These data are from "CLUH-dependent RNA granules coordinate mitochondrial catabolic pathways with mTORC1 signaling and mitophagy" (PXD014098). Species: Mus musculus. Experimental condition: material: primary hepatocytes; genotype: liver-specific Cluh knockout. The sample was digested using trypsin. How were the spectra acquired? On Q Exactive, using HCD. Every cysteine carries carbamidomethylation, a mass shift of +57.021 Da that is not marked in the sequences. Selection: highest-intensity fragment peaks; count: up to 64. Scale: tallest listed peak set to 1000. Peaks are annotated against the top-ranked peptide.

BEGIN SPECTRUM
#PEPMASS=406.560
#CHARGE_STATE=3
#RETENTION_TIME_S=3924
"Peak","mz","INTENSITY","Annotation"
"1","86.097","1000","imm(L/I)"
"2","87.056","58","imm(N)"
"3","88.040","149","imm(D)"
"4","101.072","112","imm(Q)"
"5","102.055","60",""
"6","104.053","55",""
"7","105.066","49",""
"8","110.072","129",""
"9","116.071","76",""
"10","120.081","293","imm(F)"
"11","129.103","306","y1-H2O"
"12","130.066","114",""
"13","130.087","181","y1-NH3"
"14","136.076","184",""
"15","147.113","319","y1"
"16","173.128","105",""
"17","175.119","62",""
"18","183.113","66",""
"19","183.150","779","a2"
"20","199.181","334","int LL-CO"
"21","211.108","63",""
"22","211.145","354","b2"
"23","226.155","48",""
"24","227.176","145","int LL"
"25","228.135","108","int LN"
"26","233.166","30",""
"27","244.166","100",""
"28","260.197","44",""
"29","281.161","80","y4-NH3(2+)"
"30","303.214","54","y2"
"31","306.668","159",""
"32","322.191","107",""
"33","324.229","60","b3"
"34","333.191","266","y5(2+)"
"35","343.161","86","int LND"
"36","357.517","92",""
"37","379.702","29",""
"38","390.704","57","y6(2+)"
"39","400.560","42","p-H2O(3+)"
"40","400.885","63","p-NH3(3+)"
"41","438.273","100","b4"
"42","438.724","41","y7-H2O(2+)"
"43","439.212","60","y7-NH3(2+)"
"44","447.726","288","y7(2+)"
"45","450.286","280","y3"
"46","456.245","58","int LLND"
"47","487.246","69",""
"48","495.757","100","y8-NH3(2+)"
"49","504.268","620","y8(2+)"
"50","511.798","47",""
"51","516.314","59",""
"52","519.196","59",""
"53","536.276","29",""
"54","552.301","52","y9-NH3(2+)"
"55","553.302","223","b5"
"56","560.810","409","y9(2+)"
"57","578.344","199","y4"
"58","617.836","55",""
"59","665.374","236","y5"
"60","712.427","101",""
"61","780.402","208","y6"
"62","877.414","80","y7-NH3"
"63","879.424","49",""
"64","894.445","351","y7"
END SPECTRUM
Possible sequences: {"PLLNDSQFRK": 0.99}
Modified residues: none
Chemical formula: C54H88N16O16
Share of listed intensity explained: 80%
Bonds covered: 9 of 9
Protein's organism: Mus musculus
Observed mass: 1216.658 Da
Order not shown by the fragments: none